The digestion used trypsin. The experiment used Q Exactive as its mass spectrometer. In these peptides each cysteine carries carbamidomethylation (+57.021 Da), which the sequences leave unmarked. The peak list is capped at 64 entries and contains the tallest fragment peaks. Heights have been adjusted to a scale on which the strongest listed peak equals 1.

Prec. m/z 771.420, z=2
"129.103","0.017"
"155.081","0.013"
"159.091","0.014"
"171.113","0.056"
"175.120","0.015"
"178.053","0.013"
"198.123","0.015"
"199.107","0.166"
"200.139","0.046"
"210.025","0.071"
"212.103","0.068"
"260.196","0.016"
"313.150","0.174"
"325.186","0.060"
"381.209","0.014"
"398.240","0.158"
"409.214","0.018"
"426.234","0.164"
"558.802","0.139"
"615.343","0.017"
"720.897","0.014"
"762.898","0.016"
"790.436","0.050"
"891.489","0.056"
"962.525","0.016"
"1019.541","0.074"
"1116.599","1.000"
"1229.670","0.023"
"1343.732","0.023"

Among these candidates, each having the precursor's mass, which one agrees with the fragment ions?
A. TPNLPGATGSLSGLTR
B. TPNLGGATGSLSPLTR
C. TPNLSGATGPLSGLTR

Selected: A, TPNLPGATGSLSGLTR.

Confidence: 99%
Fragment ions: 175.120 -> y1; 790.436 -> y8; 891.489 -> y9; 962.525 -> y10; 1019.541 -> y11; 1116.599 -> y12; 558.802 -> y12^2; 1229.670 -> y13; 615.343 -> y13^2; 1343.732 -> y14; 720.897 -> y15^2; 199.107 -> b2; 313.150 -> b3; 426.234 -> b4; 171.113 -> a2; 398.240 -> a4; 762.898 -> prec-NH3^2; 155.081 -> int. PG; 212.103 -> int. PN; 325.186 -> int. PNL